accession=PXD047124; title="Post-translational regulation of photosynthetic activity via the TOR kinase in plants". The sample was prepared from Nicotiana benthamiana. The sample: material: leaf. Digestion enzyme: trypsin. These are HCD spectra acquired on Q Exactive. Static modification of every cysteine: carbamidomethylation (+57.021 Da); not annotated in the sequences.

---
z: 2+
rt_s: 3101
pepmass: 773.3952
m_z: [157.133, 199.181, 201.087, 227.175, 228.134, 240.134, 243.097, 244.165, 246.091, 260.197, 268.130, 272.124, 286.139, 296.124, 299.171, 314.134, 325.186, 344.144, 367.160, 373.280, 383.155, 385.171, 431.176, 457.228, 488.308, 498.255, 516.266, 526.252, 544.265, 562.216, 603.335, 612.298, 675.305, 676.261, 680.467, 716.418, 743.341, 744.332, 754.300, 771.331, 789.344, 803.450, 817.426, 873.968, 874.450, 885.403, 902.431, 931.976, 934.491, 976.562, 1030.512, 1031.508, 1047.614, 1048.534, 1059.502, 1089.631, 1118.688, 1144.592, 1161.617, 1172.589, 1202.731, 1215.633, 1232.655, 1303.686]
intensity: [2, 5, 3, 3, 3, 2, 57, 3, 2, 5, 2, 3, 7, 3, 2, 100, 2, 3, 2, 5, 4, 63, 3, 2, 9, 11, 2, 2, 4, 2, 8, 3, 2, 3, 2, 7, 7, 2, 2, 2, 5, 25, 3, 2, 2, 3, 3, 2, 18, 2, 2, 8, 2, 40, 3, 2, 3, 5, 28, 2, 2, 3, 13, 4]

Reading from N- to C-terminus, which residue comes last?
Lysine, symbol K.

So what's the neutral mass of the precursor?
1544.776 Da, found by subtracting 1.00728 from the m/z and multiplying the difference by 2.

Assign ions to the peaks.
y_2 +IK = 260.197, y_3 +L = 373.280, y_4 +D = 488.308, y_5 +D = 603.335, y_6 +L = 716.418, y_7 +S = 803.450, y_8 +M = 934.491, y_9 +N = 1048.534, y_10 +L = 1161.617, y_11 +A = 1232.655, y_12 +A = 1303.686, b_2 +[+42.0106]-AE = 243.097, b_3 +A = 314.134, b_4 +A = 385.171, b_5 +L = 498.255, b_6 +N = 612.298, b_7 +M = 743.341, y_9-NH3 = 1031.508, y_10-NH3 = 1144.592, y_11-NH3 = 1215.633, b_3-H2O = 296.124, b_4-H2O = 367.160, a_3 = 286.139, int LI-CO = 199.181, int EA = 201.087, int LI = 227.175, int LN = 228.134, int NM = 246.091, int EAA = 272.124, int ALN = 299.171, int LDD = 344.144, int SLDD = 431.176, int LDDL = 457.228

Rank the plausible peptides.
[+42.0106]-AEAALNMSLDDLIK
Match confidence: secure, 99%
Other possibilities: none close

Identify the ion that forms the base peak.
The m/z 314.134 peak is b_3, meaning the first 3 residues (AEA), charge 1+.

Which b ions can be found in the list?
b2, b3, b4, b5, b6 and b7.

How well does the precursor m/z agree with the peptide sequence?
m/z calculated: 773.3951. Resulting error: +0.2 ppm.

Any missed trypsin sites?
Zero missed sites.